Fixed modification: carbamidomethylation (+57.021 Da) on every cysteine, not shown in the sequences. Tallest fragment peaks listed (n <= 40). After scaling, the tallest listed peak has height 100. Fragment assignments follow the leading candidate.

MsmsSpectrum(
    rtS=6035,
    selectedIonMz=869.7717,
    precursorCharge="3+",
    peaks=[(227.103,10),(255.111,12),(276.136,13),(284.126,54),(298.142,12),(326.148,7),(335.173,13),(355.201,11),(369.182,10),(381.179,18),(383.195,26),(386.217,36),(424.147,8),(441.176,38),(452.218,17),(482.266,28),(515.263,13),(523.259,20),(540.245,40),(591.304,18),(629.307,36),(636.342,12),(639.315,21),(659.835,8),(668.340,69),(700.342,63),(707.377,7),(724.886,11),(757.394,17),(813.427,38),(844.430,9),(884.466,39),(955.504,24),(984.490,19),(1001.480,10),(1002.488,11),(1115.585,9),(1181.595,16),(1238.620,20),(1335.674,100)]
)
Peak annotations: 386.217 (y3+ +PNR); 515.263 (y4+ +E); 629.307 (y5+ +N); 700.342 (y6+ +A); 813.427 (y7+ +I); 884.466 (y8+ +A); 955.504 (y9+ +A); 1181.595 (y11+ +PE); 591.304 (y11++); 1238.620 (y12+ +G); 1335.674 (y13+ +P); 668.340 (y13++); 724.886 (y14++ +L); 255.111 (b2+ +(+43.01)-NP); 326.148 (b3+ +A); 441.176 (b4+ +D); 540.245 (b5+ +V); 639.315 (b6+ +V); 1001.480 (b9+ +FQS); 424.147 (b4-NH3+); 227.103 (internal PE); 276.136 (internal FQ); 284.126 (internal PAD); 298.142 (internal PEA); 369.182 (internal PEAA); 381.179 (internal PGPE); 383.195 (internal PADV); 452.218 (internal PGPEA); 482.266 (internal PADVV); 1002.488 (b9+ M+1)
Peptide candidates:
- (+43.01)-NPADVVFQSSALPGPEAAIANEPNR [0.85]
- something else [0.15]
Monoisotopic mass: 2606.2725 Da
Matched intensity: 87%
Backbone bonds with an ion: 17 of 24
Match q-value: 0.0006
Protein: Cuticular protein, putative (IscW_ISCW024407, B7PPI1)
Location: 81-105
Protein's organism: Ixodes scapularis
Neutral mass: 2606.293 Da
Residues whose order the peaks leave open: N1-P2, F7-S9, S10-A11, P15-E16, P23-R25

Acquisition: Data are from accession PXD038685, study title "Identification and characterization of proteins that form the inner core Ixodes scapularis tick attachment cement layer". Species in the dataset: Ixodes scapularis and Oryctolagus cuniculus. The study identifies proteins forming the inner core layer of Ixodes scapularis attachment cement, aiming to find targets whose disruption would prevent tick feeding. Cement was isolated by laser-capture microdissection from cryosections of rabbit skin biopsies at sites where adult female ticks had been attached for 6 h or 24 h, and proteins were identified by LC-MS/MS, with unfed tick mouthparts used for comparison. Sample details: extract: urea protein extract, trypsin digest. Proteins were digested with trypsin. The mass spectrometer used for acquisition was Q Exactive HF.